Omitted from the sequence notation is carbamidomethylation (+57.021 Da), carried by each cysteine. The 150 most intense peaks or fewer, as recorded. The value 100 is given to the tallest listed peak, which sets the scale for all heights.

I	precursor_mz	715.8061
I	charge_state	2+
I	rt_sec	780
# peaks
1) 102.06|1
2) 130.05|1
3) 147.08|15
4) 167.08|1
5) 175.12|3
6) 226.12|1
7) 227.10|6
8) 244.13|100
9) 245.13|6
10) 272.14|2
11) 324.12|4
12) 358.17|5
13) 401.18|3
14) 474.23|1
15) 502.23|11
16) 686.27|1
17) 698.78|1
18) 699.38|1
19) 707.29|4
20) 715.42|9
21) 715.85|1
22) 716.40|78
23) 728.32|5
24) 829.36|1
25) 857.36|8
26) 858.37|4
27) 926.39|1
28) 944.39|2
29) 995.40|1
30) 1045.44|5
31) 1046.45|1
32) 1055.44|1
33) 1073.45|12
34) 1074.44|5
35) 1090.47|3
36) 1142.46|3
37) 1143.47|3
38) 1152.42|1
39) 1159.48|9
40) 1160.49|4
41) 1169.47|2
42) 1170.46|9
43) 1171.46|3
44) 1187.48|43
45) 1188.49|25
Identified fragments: y1+ = 147.08, y2+ = 244.13, y3+ = 358.17, y10+ = 1159.48, b2+ = 272.14, b3+ = 401.18, b4+ = 502.23, b6+ = 728.32, b7+ = 857.36, b8+ = 944.39, b9+ = 1073.45, b10+ = 1187.48, y1-NH3+ = 130.05, y2-H2O+ = 226.12, y2-NH3+ = 227.10, y6-NH3+ = 686.27, y10-NH3+ = 1142.46, b8-H2O+ = 926.39, b9-H2O+ = 1055.44, b10-H2O+ = 1169.47, b10-NH3+ = 1170.46, a4+ = 474.23, a9+ = 1045.44, precursor-NH3++ = 707.29, imm. E = 102.06, y2+ M+1 = 245.13, b7+ M+1 = 858.37, a9+ M+1 = 1046.45, b9+ M+1 = 1074.44, y10-NH3+ M+1 = 1143.47, y10+ M+1 = 1160.49, b10-NH3+ M+1 = 1171.46, b10+ M+1 = 1188.49
Best match: RDETPEESENPQ
ID confidence: 99%
Formula: C56H87N17O27 | Monoisotopic mass: 1429.5957 Da | Bond coverage: 9 of 11 | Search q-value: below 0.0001 | From protein: Transcriptional regulatory protein TetR family (FRAAL0868, Q0RSC8) | Position in protein: 212-223 | Taxon: Frankia alni

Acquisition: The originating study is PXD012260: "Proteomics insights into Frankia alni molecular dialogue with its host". organism=Frankia alni ACN14a. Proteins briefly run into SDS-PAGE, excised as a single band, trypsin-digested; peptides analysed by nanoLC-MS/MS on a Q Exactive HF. Experimental condition: strain: ACN14a. Enzyme: trypsin.